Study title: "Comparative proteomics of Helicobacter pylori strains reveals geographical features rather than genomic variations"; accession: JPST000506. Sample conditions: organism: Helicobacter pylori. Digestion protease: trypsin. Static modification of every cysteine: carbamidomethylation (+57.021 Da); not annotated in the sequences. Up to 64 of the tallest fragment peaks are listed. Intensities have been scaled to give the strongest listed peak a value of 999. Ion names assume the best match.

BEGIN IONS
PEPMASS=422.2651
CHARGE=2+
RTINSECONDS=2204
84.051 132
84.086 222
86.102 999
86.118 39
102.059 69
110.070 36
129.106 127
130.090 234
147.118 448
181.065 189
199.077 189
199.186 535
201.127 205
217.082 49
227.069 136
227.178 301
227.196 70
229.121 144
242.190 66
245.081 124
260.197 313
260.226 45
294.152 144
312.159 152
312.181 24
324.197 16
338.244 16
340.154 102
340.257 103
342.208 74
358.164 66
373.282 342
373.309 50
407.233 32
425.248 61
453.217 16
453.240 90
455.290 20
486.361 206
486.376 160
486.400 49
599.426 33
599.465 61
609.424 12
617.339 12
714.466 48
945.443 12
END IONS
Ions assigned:
  102.059 a1
  129.106 y1-H2O
  130.090 y1-NH3
  147.118 y1
  217.082 a2
  227.069 b2-H2O
  242.190 y2-H2O
  245.081 b2
  260.197 y2
  340.154 b3-H2O
  340.257 ILL internal
  342.208 DIL internal
  358.164 b3
  373.282 y3
  453.240 b4-H2O
  455.290 DILL internal
  486.361 y4
  599.465 y5
  714.466 y6
Matches:
* EDILLIK, 99%
Modifications: none; Calculated mass: 842.5113 Da; Mass error: +5.1 ppm; Share of listed intensity explained: 41%; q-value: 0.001; Measured neutral mass: 842.516 Da; Residues the ladder does not order: none